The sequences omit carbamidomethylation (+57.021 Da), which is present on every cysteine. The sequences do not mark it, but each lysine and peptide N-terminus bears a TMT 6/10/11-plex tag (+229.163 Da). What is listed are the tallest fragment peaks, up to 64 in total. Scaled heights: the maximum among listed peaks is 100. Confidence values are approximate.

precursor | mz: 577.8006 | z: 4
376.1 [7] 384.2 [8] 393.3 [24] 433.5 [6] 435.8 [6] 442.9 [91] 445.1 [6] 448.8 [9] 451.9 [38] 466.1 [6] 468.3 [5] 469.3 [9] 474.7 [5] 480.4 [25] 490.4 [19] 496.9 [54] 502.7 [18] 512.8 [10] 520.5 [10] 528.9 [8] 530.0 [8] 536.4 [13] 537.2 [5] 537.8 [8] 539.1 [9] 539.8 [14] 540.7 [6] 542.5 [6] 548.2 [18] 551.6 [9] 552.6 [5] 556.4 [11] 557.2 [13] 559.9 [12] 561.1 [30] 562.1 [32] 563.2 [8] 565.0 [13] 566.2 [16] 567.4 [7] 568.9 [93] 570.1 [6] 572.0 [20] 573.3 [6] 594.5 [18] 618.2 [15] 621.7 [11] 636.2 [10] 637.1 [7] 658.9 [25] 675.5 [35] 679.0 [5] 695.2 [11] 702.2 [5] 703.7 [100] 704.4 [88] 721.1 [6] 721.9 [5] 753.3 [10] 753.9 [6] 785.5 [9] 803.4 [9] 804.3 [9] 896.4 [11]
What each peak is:
- 376.1: y1 +K
- 618.2: y8^2+
- 675.5: y9^2+ +D
- 703.7: y10^2+ +G
- 753.3: y11^2+ +V
- 702.2: b4
- 803.4: b5 +T
- 451.9: b6^2+ +V
- 537.8: b8^2+ +GD
- 594.5: b9^2+ +L
- 658.9: b10^2+ +E
- 785.5: b5-18
- 528.9: b8-18^2+
First choice: QGWTTVGDLEGCVHYK [99%]
Modified residues: only the fixed ones | Formula: C97[13C]8H160N24[15N]2O30S | Theoretical neutral mass: 2307.1723 Da | Bonds covered: 8 of 15 | Precursor neutral mass: 2307.173 Da | Order not shown by the fragments: Q1-T4, G11-Y15

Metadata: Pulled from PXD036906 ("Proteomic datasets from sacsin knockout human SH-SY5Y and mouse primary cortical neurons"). Sample origin: Mus musculus. Enzyme used for proteolysis: trypsin. For these spectra the fragmentation method was CID. MS2 resolution: low (0.5 m/z tolerance).